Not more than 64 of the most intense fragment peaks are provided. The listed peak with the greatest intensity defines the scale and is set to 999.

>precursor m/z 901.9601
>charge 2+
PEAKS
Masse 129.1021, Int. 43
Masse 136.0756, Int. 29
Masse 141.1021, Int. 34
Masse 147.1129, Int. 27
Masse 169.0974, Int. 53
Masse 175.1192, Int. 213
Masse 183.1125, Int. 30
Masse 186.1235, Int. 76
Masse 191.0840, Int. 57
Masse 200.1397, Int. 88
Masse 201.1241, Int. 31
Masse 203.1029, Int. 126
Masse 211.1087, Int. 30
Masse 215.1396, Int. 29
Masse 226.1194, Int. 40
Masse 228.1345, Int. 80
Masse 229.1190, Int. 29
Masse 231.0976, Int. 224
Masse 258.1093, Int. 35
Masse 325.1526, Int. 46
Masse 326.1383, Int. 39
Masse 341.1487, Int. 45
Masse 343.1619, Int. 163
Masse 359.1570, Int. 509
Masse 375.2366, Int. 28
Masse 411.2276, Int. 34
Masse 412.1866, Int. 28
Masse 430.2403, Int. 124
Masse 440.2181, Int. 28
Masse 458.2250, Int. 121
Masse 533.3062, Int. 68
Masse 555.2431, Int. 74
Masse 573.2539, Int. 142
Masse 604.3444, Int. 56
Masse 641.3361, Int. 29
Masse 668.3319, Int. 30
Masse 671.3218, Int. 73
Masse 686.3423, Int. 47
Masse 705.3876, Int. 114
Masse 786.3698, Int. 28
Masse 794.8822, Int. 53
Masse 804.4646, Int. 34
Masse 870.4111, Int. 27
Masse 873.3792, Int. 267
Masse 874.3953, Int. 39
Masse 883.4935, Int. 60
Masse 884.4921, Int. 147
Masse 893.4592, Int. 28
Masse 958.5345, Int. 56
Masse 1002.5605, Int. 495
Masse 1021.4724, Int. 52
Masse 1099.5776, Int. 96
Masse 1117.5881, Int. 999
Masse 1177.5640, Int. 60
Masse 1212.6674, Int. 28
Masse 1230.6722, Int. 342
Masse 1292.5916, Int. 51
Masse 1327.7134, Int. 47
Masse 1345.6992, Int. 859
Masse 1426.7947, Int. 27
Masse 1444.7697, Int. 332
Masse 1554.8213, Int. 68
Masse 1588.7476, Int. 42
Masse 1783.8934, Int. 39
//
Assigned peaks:
y(1)	175.1192
int. VT-18	183.1125
int. QV-28	200.1397
int. VT	201.1241
a(2)	203.1029
int. QV	228.1345
int. DI	229.1190
b(2)	231.0976
int. EQ	258.1093
b(3)-18	341.1487
int. QVD	343.1619
b(3)	359.1570
b(4)-18	440.2181
b(4)	458.2250
y(5)	533.3062
b(5)-18	555.2431
b(5)	573.2539
y(6)	604.3444
b(6)-18	668.3319
b(6)	686.3423
y(7)	705.3876
y(8)	804.4646
y(9)-18	883.4935
y(9)-17	884.4921
y(10)	1002.5605
y(11)-18	1099.5776
y(11)	1117.5881
y(12)-18	1212.6674
y(12)	1230.6722
y(13)	1345.6992
y(14)	1444.7697
y(15)-18	1554.8213
Putative peptide: TEQVDIDTPVTATTGVR, 0.99
Calculated monoisotopic mass: 1801.9058 Da | Precursor mass error: -0.1 ppm | Intensity explained: 78% | Bonds covered: 11 of 16 | Organism: Streptomyces rimosus | Observed mass: 1801.906 Da | Residues the ladder does not order: T1-E2, T8-P9, T13-V16

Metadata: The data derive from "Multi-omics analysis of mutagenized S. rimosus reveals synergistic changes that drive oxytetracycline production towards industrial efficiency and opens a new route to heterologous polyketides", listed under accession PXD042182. The sample was sourced from Streptomyces rimosus subsp. rimosus. Conditions of this sample: material: cells. The enzyme used for digestion was trypsin. The instrument used was Q Exactive HF. Fragment peaks have been charge-reduced to 1+ wherever their charge could be determined.